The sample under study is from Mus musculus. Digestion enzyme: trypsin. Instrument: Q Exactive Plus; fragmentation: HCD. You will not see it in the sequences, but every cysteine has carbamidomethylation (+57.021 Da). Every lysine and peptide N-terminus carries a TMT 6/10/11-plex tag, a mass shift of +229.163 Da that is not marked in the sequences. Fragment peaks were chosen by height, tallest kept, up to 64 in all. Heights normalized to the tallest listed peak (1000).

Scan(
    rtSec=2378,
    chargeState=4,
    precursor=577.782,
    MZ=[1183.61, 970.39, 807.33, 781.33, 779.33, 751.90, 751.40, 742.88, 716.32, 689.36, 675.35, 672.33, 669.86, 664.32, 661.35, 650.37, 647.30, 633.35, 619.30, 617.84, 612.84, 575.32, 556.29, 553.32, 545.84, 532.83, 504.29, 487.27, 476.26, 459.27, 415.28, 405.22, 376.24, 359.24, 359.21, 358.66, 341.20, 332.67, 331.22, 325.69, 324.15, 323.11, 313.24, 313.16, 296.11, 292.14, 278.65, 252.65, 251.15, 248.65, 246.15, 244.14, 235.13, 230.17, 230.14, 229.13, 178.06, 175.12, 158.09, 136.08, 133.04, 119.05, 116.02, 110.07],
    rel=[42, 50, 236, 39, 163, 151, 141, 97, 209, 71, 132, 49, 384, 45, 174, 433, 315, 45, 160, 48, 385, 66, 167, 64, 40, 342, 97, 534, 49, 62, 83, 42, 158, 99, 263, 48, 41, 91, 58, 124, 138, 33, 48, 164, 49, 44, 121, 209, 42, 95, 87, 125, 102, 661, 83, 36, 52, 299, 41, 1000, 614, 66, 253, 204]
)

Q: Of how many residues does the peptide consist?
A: Residues: 15.

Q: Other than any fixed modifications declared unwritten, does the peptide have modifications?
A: None.

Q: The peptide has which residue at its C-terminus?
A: That is arginine (R).

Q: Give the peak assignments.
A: y1 +R at 175.12; y2 +A at 246.15; y3 +L at 359.24; y4^2 +H at 248.65; y5 +G at 553.32; y6 +P at 650.37; y6^2 at 325.69; y8^2 +GK at 532.83; y9^2 +C at 612.84; y10^2 +N at 669.86; y11^2 +Y at 751.40; b1 +E at 359.21; b2 +Q at 487.27; b3 +C at 647.30; b4 +C at 807.33; b5 +Y at 970.39; y1-17 at 158.09; y2-17 at 229.13; y6-17 at 633.35; y10-17^2 at 661.35; y11-17^2 at 742.88; a1 at 331.22; a2 at 459.27; a3 at 619.30; a4 at 779.33; internal HL at 251.15; internal PGH at 292.14; internal PGHL at 405.22; internal GK at 415.28; internal PGHLA at 476.26; internal CGK at 575.32; internal NCGK at 689.36; immonium H at 110.07; immonium C(cam) at 133.04; immonium Y at 136.08; tag ion at 230.17; y11^2 13C at 751.90

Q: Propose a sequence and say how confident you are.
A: {"EQCCYNCGKPGHLAR": "firm"}

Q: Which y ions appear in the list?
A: y1, y2, y3, y4, y5, y6, y8, y9, y10 and y11.

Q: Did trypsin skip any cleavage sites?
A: None were missed.

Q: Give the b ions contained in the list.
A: b1, b2, b3, b4 and b5.

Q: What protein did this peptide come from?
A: CCHC-type zinc finger nucleic acid binding protein (Cnbp, P53996), residues 96 to 110.